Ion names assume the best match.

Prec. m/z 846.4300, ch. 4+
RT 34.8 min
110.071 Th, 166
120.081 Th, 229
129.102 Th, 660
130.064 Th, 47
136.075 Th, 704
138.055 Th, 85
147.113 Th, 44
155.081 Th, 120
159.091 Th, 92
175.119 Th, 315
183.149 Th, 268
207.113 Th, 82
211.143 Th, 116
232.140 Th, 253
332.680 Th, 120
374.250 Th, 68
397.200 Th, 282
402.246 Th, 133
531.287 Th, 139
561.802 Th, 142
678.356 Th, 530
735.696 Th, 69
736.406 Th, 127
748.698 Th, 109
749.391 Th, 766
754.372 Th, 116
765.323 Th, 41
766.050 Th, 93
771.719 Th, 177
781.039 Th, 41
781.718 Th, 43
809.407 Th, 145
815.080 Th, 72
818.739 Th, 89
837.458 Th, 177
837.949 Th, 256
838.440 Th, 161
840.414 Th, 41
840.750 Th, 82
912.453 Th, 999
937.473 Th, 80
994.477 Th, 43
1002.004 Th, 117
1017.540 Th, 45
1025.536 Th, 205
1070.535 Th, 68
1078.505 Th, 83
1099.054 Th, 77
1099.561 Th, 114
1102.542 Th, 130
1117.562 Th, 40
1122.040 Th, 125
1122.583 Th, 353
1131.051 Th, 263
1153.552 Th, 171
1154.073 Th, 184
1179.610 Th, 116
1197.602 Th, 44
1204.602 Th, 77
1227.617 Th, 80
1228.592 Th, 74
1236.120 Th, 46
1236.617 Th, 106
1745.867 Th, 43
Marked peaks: y1 (175.12); y3 (402.25); y4 (531.29); y5 (678.36); y6 (749.39); y7 (912.45); y8 (1025.54); y10 (1179.61); b10 (1122.58); b10 2+ (561.80); b17 2+ (937.47); b18 2+ (1002.00); b20 2+ (1102.54); b21 2+ (1131.05); b21 3+ (754.37); b23 2+ (1236.12); b27 3+ (994.48); b21-H2O 2+ (1122.04); b23-NH3 2+ (1227.62); GP internal (155.08); PI-CO internal (183.15); PI internal (211.14); imm. F (120.08); imm. Y (136.08); b23 2+ iso1 (1236.62)
Interpretation: KTAFQISM[Oxidation]AKPRPNSAEESNGPIYAFENLR (highly likely, 90%)
Modifications: oxidation on M8 | Monoisotopic mass: 3381.6776 Da | Share of listed intensity explained: 57% | Protein: Cartilage intermediate layer protein 1 (CILP, O75339) | Protein positions: 871-900 | Residues whose order the peaks leave open: K1-K10, P11-E17, S19-N20, N28-L29

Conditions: The sample originates from Homo sapiens. Precursors were fragmented using HCD.